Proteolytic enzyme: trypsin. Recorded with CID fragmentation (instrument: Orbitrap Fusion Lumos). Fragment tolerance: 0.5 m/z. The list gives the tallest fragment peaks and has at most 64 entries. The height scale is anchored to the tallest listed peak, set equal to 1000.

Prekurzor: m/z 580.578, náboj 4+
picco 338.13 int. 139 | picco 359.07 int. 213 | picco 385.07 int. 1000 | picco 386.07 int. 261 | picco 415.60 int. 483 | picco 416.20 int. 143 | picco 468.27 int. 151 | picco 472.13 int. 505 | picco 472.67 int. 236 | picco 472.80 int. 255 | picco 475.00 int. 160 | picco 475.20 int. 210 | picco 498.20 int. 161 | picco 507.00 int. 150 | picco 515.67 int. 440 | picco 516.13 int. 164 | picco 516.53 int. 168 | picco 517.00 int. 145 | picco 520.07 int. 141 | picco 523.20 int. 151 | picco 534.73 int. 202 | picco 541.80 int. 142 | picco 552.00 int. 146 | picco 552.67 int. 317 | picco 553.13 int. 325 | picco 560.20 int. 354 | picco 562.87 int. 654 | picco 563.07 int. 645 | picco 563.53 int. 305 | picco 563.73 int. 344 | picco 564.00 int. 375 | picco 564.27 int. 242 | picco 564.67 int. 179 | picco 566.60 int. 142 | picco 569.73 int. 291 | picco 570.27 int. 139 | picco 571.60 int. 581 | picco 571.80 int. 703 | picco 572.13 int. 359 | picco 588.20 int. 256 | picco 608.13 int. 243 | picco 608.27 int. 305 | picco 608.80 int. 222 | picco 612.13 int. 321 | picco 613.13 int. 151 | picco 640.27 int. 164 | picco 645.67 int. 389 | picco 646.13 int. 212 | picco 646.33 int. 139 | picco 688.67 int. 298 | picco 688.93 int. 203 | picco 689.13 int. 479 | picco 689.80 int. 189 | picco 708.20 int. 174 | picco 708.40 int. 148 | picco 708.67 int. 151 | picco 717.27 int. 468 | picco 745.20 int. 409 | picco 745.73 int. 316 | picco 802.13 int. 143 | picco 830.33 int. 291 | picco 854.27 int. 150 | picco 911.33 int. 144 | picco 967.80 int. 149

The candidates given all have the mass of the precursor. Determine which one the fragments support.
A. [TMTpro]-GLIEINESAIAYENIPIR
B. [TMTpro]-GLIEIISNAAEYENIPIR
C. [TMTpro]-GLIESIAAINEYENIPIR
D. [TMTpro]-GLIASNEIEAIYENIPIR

B ([TMTpro]-GLIEIISNAAEYENIPIR). Matches (b and y ions) = 10 for A, 13 for B, 8 for C and 5 for D.

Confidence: 0.99
Fragment annotation:
385.07 y3
386.07 y3 M+1
475.20 b2
498.20 y4
553.13 y9^2+
560.20 a3
570.27 b3-18
588.20 b3 or y10^2+
608.27 b9^2+
612.13 y5
613.13 y5 M+1
645.67 y11^2+
689.13 y12^2+
708.20 b11^2+
717.27 b4
745.20 y13^2+
830.33 b5
854.27 b13^2+
911.33 b14^2+
967.80 b15^2+